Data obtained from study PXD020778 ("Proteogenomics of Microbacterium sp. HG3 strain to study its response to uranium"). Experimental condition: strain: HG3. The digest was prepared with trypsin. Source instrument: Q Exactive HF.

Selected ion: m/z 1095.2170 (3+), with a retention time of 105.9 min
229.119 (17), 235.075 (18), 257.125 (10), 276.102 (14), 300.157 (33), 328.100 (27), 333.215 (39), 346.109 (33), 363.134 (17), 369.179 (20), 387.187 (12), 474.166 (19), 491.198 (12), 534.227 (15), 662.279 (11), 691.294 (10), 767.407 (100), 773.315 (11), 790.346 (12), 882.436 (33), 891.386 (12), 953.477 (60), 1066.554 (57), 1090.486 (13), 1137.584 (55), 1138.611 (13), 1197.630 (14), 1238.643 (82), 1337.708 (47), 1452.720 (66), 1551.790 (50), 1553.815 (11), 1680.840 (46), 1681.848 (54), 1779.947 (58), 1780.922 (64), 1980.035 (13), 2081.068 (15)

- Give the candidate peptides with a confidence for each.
  AVESM[Oxidation]QQTAQLTTVVEVDVTALADYRDSVK (confident)

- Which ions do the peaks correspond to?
  333.215,y3
767.407,y6
882.436,y7
953.477,y8
1066.554,y9
1137.584,y10
1238.643,y11
1337.708,y12
1452.720,y13
1551.790,y14
1680.840,y15
1779.947,y16
1980.035,y18
2081.068,y19
300.157,b3
387.187,b4
534.227,b5
662.279,b6
790.346,b7
891.386,b8
1090.486,b10
369.179,b4-18
773.315,b7-17
229.119,int VE
235.075,int SM[Oxidation]
257.125,int QQ
276.102,int M[Oxidation]Q
363.134,int SM[Oxidation]Q
1681.848,y15 iso1

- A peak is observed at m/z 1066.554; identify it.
  m/z: 1066.554 | Ion: y9 | Description: the last 9 residues (LADYRDSVK), charge 1+

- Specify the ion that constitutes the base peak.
  m/z 767.407 is due to y6, that is, the last 6 residues (YRDSVK), charge 1+.

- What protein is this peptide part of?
  Dihydrolipoamide acetyltransferase component of pyruvate dehydrogenase complex (MLI01_19820, A0A4Y4BAF7, Microbacterium maritypicum), residues 370 to 399; the same sequence is also encoded elsewhere (other genes: 1).

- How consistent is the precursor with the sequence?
  The m/z should be 1095.2169 in theory, so the error is +0.1 ppm.